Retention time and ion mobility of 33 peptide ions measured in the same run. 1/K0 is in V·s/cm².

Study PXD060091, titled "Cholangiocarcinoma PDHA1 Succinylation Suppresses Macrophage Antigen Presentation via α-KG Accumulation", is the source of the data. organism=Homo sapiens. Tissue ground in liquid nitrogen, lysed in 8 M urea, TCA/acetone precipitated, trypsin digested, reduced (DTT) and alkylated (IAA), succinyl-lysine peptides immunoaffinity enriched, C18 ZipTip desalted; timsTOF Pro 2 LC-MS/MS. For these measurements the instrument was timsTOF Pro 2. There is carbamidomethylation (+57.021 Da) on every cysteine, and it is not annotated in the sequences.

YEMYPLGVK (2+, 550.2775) RT 31.8 min; 1/K0 = 0.864
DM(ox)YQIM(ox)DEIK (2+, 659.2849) RT 23.0 min; 1/K0 = 0.937
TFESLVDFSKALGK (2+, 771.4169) RT 47.1 min; 1/K0 = 1.084
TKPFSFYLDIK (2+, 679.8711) RT 41.3 min; 1/K0 = 0.988
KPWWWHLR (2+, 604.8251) RT 30.2 min; 1/K0 = 0.915
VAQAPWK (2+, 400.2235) RT 13.4 min; 1/K0 = 0.731
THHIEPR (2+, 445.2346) RT 0.2 min; 1/K0 = 0.806
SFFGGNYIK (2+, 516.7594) RT 32.2 min; 1/K0 = 0.853
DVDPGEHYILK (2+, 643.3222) RT 21.7 min; 1/K0 = 0.959
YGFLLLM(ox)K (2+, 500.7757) RT 43.7 min; 1/K0 = 0.845
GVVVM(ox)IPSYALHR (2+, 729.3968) RT 34.5 min; 1/K0 = 1.054
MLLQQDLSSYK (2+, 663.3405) RT 31.9 min; 1/K0 = 0.961
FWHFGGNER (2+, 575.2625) RT 23.3 min; 1/K0 = 0.888
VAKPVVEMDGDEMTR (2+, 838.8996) RT 19.7 min; 1/K0 = 1.069
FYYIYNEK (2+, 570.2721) RT 27.2 min; 1/K0 = 0.909
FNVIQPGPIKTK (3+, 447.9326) RT 24.9 min; 1/K0 = 0.735
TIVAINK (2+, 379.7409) RT 13.7 min; 1/K0 = 0.731
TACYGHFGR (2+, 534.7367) RT 8.7 min; 1/K0 = 0.861
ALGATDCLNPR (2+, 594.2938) RT 16.9 min; 1/K0 = 0.936
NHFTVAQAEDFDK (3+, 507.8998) RT 21.1 min; 1/K0 = 0.780
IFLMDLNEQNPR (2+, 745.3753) RT 41.7 min; 1/K0 = 1.051
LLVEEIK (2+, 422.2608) RT 20.8 min; 1/K0 = 0.792
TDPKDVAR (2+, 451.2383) RT 5.0 min; 1/K0 = 0.791
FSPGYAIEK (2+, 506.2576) RT 20.5 min; 1/K0 = 0.825
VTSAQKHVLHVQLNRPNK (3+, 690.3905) RT 8.1 min; 1/K0 = 0.944
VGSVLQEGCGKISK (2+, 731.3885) RT 13.5 min; 1/K0 = 1.028
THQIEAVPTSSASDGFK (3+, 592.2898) RT 18.3 min; 1/K0 = 0.819
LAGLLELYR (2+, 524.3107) RT 46.5 min; 1/K0 = 0.888
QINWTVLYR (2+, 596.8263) RT 41.8 min; 1/K0 = 0.923
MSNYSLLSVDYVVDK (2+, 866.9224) RT 46.1 min; 1/K0 = 1.099
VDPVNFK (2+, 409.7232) RT 17.5 min; 1/K0 = 0.752
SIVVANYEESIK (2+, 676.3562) RT 28.6 min; 1/K0 = 0.977
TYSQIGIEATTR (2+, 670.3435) RT 21.3 min; 1/K0 = 0.945